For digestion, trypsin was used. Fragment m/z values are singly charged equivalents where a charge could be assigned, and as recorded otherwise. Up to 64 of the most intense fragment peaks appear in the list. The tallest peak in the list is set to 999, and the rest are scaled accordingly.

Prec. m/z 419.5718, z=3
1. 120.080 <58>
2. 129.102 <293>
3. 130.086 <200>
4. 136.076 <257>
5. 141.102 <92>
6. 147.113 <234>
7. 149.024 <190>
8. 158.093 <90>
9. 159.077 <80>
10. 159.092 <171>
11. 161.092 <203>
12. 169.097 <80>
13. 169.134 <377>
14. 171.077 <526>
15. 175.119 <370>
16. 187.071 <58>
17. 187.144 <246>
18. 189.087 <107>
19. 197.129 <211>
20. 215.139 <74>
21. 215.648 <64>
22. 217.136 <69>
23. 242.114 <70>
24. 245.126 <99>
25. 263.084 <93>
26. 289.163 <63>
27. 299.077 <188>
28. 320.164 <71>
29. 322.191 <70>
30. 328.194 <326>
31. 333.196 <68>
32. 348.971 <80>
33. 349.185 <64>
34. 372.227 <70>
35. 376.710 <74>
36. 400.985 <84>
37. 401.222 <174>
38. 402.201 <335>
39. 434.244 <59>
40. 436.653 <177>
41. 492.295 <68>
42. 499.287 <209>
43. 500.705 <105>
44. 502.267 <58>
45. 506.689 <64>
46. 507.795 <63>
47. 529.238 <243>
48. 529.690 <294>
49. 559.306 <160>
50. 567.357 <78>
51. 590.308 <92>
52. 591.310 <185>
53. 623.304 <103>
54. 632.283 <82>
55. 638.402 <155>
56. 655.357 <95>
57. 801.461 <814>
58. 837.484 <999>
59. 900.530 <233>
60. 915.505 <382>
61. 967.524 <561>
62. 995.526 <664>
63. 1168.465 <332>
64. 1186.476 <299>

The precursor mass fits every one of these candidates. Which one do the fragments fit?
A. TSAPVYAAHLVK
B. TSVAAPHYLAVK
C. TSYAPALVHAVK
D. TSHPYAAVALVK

A, that is, TSAPVYAAHLVK.

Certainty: confident
Fragment assignments: y7 at 801.461 | b2-H2O at 171.077 | y1-H2O at 129.102 | immonium Y at 136.076 | y1 at 147.113 | y8 at 900.530 | a2 at 161.092 | y1-NH3 at 130.086 | y6 at 638.402 | b2 at 189.087 | y5 at 567.357 | b3-H2O at 242.114 | y9^3+ at 333.196 | internal PVYAA at 502.267